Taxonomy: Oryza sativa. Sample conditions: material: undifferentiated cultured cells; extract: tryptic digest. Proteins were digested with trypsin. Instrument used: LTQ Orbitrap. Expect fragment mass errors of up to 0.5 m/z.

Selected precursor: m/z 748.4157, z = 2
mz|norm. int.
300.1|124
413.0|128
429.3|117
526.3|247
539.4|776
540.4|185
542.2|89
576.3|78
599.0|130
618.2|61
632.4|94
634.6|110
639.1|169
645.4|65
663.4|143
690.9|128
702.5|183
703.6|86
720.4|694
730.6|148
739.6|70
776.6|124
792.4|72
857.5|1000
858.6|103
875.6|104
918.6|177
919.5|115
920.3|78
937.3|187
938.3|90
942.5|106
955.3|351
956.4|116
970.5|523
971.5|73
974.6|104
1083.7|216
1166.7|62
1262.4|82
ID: DLALLIHGSSNVTR, secure, 99%
Monoisotopic mass: 1494.8154 Da; Explained intensity: 53%; Bond coverage: 9 of 13; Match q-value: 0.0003; Protein's organism: Oryza sativa
Fragment ions:
300.1: b3
429.3: y8 2+
526.3: b5
576.3: y5
599.0: y11 2+
634.6: y12 2+
645.4: y6-H2O
663.4: y6
690.9: y13 2+
720.4: y7
739.6: parent-H2O 2+
776.6: b7
857.5: y8
858.6: y8 M+1
970.5: y9
971.5: y9 M+1
1083.7: y10